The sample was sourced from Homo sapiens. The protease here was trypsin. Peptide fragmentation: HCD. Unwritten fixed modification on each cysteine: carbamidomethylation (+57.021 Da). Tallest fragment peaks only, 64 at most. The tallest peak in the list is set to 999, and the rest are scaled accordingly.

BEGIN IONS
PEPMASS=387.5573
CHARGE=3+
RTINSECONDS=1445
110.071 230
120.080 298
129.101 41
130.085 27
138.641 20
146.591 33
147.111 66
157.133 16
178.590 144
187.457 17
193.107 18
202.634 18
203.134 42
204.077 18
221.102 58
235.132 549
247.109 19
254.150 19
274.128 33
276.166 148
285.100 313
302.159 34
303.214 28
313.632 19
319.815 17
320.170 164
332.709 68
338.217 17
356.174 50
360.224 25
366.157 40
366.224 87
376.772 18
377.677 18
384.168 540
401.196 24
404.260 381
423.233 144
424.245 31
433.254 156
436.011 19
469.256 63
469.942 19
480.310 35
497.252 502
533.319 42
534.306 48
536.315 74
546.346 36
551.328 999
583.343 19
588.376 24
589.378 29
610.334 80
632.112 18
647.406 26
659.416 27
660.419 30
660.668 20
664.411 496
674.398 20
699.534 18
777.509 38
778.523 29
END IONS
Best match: HM(ox)VILFTRK
Confidence: almost certain, 99%
Close rivals: n/a
Formula: C53H89N15O12S | Explained intensity: 74% | Protein's organism: Homo sapiens | Observed mass: 1159.650 Da
Annotated peaks: 551.33 is y4, 384.17 is b3, 497.25 is b4, 664.41 is y5, 404.26 is y3, 285.10 is b2, 120.08 is imm. F, 110.07 is imm. H, 320.17 is b3-CH4SO, 433.25 is b4-CH4SO, 276.17 is y4 2+, 366.22 is precursor-CH4SO 3+, 610.33 is b5, 332.71 is y5 2+, 147.11 is y1, 469.26 is a4, 221.10 is b2-CH4SO, 356.17 is a3, 534.31 is y4-NH3, 533.32 is y4-H2O, 129.10 is y1-H2O, 366.16 is b3-H2O, 303.21 is y2, 130.09 is y1-NH3, 247.11 is internal M(ox)V, 202.63 is y3 2+